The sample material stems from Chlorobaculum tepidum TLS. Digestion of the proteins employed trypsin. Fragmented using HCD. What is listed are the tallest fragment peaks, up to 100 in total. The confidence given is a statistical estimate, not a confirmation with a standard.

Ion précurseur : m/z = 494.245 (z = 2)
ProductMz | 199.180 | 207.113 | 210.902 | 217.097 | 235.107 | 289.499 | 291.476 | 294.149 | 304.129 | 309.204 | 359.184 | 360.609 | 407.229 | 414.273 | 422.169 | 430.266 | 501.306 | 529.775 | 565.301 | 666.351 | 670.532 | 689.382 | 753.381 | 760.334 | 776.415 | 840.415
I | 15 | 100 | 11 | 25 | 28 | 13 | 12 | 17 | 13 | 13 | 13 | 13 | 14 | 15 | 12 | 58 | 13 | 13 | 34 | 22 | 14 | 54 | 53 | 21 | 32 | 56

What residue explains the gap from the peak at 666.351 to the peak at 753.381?
Gap 87.030: serine (S), residue mass 87.032.

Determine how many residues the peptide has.
Residues: 9.

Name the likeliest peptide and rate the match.
FSSTSAM[Oxidation]IK
Probability correct: 0.99

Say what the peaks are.
ion	m/z
a2	207.113
b2-H2O	217.097
b2	235.107
a3	294.149
b3-H2O	304.129
y3	407.229
y4-CH4SO	414.273
y5-CH4SO	501.306
y5	565.301
y6	666.351
y7-CH4SO	689.382
y7	753.381
y8-CH4SO	776.415
y8	840.415

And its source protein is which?
Thiazole synthase (thiG, Q8KEJ1), residues 22 to 30.